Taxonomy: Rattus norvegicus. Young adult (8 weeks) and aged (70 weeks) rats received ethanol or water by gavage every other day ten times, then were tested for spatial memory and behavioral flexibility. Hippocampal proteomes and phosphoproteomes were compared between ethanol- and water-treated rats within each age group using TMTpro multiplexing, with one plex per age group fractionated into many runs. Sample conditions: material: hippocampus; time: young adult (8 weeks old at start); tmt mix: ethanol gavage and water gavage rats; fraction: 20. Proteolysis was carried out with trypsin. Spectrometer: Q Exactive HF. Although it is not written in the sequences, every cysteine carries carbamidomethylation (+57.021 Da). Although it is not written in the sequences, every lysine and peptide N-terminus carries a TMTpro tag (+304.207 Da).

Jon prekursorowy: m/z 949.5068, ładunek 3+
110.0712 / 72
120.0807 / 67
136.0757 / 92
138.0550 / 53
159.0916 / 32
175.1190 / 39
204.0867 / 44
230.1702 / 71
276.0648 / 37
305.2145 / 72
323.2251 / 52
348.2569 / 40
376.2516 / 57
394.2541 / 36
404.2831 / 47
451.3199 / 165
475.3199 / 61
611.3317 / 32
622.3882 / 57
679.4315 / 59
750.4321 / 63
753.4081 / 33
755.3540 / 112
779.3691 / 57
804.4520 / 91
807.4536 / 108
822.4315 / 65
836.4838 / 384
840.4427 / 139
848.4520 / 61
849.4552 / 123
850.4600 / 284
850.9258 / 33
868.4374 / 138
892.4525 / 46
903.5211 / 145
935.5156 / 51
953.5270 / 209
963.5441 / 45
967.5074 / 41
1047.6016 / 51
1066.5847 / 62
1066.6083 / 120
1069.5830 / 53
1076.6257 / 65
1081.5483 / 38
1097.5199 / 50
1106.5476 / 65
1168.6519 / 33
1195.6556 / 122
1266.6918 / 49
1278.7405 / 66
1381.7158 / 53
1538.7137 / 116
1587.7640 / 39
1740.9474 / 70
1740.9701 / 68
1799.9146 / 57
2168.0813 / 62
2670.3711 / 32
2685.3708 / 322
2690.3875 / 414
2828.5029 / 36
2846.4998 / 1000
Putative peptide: no peptide assigned
Precursor neutral mass: 2845.499 Da